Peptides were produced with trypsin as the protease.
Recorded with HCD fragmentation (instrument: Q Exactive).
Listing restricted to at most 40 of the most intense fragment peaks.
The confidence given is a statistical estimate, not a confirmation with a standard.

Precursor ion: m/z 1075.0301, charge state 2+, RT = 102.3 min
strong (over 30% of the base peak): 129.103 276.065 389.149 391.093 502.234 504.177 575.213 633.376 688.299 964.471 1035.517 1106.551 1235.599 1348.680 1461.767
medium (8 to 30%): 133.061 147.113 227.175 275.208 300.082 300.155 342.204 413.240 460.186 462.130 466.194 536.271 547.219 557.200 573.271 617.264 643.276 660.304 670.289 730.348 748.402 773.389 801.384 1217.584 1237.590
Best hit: LADC[+57.0215]DLIIEAASEDMNIKK - almost certain
Elemental formula: C90H153N23O33S2
Theoretical neutral mass: 2148.0443 Da
Precursor mass error: +0.6 ppm
Bond coverage: 13 of 18
Marked peaks: 129.103 -> y1-18, 147.113 -> y1, 227.175 -> internal LI, 275.208 -> y2, 276.065 -> internal DC[+57.0215], 300.155 -> b3, 342.204 -> internal DLI, 389.149 -> internal C[+57.0215]DL, 391.093 -> internal DC[+57.0215]D, 460.186 -> b4, 462.130 -> internal ADC[+57.0215]D, 502.234 -> internal C[+57.0215]DLI, 504.177 -> internal DC[+57.0215]DL, 547.219 -> a5, 557.200 -> b5-18, 575.213 -> b5, 633.376 -> y5, 660.304 -> a6, 670.289 -> b6-18, 688.299 -> b6, 748.402 -> y6, 773.389 -> a7, 801.384 -> b7, 964.471 -> y8, 1035.517 -> y9, 1106.551 -> y10, 1217.584 -> y11-18, 1235.599 -> y11, 1348.680 -> y12, 1461.767 -> y13